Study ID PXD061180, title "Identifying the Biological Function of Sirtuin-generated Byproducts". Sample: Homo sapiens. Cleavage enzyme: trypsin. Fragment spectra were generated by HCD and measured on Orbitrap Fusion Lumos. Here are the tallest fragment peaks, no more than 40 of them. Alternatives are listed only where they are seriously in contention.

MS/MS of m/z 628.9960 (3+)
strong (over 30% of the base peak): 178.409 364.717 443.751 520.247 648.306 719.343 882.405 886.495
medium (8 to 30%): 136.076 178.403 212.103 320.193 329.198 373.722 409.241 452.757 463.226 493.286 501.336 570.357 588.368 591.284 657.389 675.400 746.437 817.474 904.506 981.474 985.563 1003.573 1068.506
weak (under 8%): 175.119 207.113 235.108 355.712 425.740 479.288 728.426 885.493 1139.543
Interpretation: [+304.2071]-PVSSAASVYAGAGGSGSR
Chance of being right: 0.99
Mods: a TMTpro tag on the N-terminus | Theoretical neutral mass: 1883.9662 Da | Precursor mass error: -0.0 ppm | Bonds covered: 13 of 17 | Residues whose order the peaks leave open: P1-V2, G14-S17
Interpreted peaks:
y1: 175.119
y5: 463.226
y6: 520.247
y7: 591.284
y8: 648.306
y9: 719.343
y10: 882.405
y11: 981.474
y12: 1068.506
y13: 1139.543
b2: 501.336
b3: 588.368
b4: 675.400
b5: 746.437
b6: 817.474
b7: 904.506
b8: 1003.573
b3-H2O: 570.357
b4-H2O: 657.389
b5-H2O: 728.426
b7-H2O: 886.495
b8-H2O: 985.563
internal-YA-CO: 207.113
internal-YA: 235.108
immonium Y: 136.076